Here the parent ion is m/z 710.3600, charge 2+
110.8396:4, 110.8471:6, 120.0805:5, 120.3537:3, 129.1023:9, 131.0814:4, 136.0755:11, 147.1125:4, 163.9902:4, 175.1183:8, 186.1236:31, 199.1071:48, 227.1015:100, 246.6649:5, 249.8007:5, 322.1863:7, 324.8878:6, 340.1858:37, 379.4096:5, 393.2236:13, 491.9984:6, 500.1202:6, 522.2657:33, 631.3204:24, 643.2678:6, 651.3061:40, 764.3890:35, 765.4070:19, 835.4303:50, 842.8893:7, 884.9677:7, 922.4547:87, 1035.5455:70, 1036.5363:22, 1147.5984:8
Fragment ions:
227.1015  PE internal
922.4547  y8
1035.5455  y9
835.4303  y7
199.1071  PE-CO internal
651.3061  y5
340.1858  PEL internal
764.3890  y6
522.2657  y4
631.3204  y11²⁺
393.2236  y3
175.1183  y1
322.1863  y2
120.0805  immonium F
131.0814  a2
ID: ASPELSALEEAFR
Confidence: 99%
PTMs: none
Chemical formula: C62H98N16O22
Monoisotopic mass: 1418.7042 Da
Error: +0.9 ppm
Bond coverage: 10 of 12
Organism: Homo sapiens
Precursor neutral mass: 1418.705 Da
Stretches of unproven order: A1-S2, P3-E4

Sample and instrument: The sample derives from Homo sapiens. The fragments were produced by HCD.